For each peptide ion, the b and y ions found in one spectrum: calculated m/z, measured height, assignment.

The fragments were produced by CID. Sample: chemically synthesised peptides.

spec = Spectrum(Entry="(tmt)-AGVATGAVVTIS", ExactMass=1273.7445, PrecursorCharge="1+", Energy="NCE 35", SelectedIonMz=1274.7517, productMz=np.array([358.229, 457.297, 528.334, 629.382, 686.403, 757.441, 856.509, 955.577, 1056.625, 1169.709]), intensity=np.array([1, 7, 13, 13, 18, 58, 96, 100, 72, 41]), annotation=["b2", "b3", "b4", "b5", "b6", "b7", "b8", "b9", "b10", "b11"])

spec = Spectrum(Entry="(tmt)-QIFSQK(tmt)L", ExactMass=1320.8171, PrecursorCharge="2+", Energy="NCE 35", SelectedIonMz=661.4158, productMz=np.array([358.229, 426.263, 471.313, 482.805, 489.360, 595.869, 617.418, 618.381, 704.450, 705.413, 833.472, 851.519, 964.603]), intensity=np.array([73, 1, 43, 2, 20, 100, 15, 37, 40, 29, 16, 82, 63]), annotation=["b1", "y5++", "b2", "y6++", "y2", "b6++", "y3", "b3", "y4", "b4", "b5", "y5", "y6"])

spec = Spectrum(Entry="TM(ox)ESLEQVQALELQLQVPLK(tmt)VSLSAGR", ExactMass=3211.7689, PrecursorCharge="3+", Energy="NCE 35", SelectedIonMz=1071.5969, productMz=np.array([378.133, 390.210, 465.165, 503.294, 523.830, 578.249, 580.372, 590.326, 628.898, 678.432, 689.394, 707.292, 742.462, 799.004, 835.350, 863.033, 919.575, 934.419, 984.096, 1040.638, 1046.652, 1076.157, 1133.514, 1140.186, 1159.736, 1189.720, 1246.598, 1253.750, 1256.789, 1262.698, 1312.233, 1318.271, 1355.857, 1374.813, 1375.641, 1412.291, 1418.329, 1482.850, 1483.916, 1488.725, 1491.325, 1519.836, 1556.368, 1597.000, 1616.784, 1729.868, 1838.142, 1857.926, 1956.995, 1967.185]), intensity=np.array([4, 2, 4, 1, 5, 6, 1, 6, 45, 15, 13, 9, 21, 27, 7, 27, 28, 15, 56, 57, 18, 11, 10, 71, 7, 66, 15, 76, 15, 12, 10, 100, 10, 27, 10, 6, 46, 61, 13, 9, 2, 9, 1, 5, 6, 2, 1, 5, 10, 2]), annotation=["b3", "y4", "b4", "y5", "y8++", "b5", "y9++", "y6", "y10++", "y11++", "y7", "b6", "y12++", "y13++", "b7", "y14++", "y15++", "b8", "y16++", "y17++", "y8", "y18++", "b10", "y19++", "y9", "y20++", "b11", "y21++", "y10", "b20++", "b21++", "y22++", "y11", "y23++", "b12", "b23++", "y24++", "y25++", "y12", "b13", "b25++", "b26++", "y26++", "y13", "b14", "b15", "y15", "b16", "b17", "y16"])

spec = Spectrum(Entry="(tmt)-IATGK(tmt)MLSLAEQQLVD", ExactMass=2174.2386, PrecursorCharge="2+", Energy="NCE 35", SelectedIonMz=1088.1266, productMz=np.array([414.291, 630.891, 687.433, 722.952, 731.357, 787.473, 802.394, 851.502, 915.478, 917.003, 929.618, 972.074, 1002.510, 1021.608, 1060.659, 1260.775, 1373.859, 1444.896, 1573.939, 1701.997, 1761.962]), intensity=np.array([2, 3, 8, 7, 1, 11, 2, 19, 34, 2, 3, 89, 3, 100, 7, 3, 9, 5, 4, 2, 1]), annotation=["b2", "b8++", "b9++", "b10++", "y6", "b11++", "y7", "b12++", "y8", "y15++", "b5", "b14++", "y9", "b15++", "b6", "b8", "b9", "b10", "b11", "b12", "y14"])

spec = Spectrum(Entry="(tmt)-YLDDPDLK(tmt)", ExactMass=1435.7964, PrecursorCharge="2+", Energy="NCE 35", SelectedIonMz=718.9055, productMz=np.array([376.276, 393.234, 489.360, 506.318, 604.387, 621.345, 701.440, 736.371, 816.466, 931.493, 948.451, 1044.578, 1061.535]), intensity=np.array([11, 8, 66, 6, 2, 44, 100, 94, 23, 5, 39, 5, 6]), annotation=["y1", "b1", "y2", "b2", "y3", "b3", "y4", "b4", "y5", "y6", "b6", "y7", "b7"])

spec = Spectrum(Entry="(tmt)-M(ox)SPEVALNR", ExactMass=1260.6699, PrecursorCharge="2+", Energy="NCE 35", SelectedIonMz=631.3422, productMz=np.array([572.352, 690.333, 798.447, 885.479]), intensity=np.array([100, 50, 50, 50]), annotation=["y5", "b4", "y7", "y8"])

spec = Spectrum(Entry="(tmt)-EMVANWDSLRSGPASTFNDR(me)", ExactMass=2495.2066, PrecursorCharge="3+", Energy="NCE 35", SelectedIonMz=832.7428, productMz=np.array([359.213, 377.180, 418.204, 489.736, 490.253, 565.273, 589.322, 611.302, 660.359, 666.321, 667.844, 711.360, 716.366, 753.353, 759.882, 768.874, 774.402, 788.393, 824.390, 861.913, 872.438, 915.954, 918.935, 921.442, 954.453, 960.481, 966.478, 978.464, 1003.988, 1040.012, 1065.496, 1069.508, 1075.508, 1097.033, 1154.547, 1162.540, 1275.624]), intensity=np.array([9, 4, 1, 2, 16, 3, 17, 2, 12, 3, 5, 85, 15, 8, 6, 5, 19, 10, 3, 5, 11, 9, 3, 11, 14, 8, 7, 14, 7, 4, 20, 26, 64, 6, 100, 12, 2]), annotation=["b1", "y6++", "y3", "y9++", "b2", "y4", "b3", "y11++", "b4", "y5", "y12++", "y13++", "b10++", "y6", "b11++", "y14++", "b5", "b12++", "y7", "y15++", "b14++", "b15++", "y16++", "y8", "y17++", "b6", "b16++", "y9", "y18++", "b17++", "y10", "y19++", "b7", "b18++", "b19++", "b8", "b9"])

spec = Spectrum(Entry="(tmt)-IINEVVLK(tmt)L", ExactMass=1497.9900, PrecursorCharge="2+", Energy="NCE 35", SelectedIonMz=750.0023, productMz=np.array([343.254, 456.338, 489.360, 570.381, 602.444, 684.455, 699.424, 701.512, 798.492, 800.581, 897.561, 929.623, 1010.645, 1043.666, 1156.750]), intensity=np.array([21, 12, 19, 34, 21, 100, 24, 19, 20, 19, 21, 7, 16, 29, 32]), annotation=["b1", "b2", "y2", "b3", "y3", "b8++", "b4", "y4", "b5", "y5", "b6", "y6", "b7", "y7", "y8"])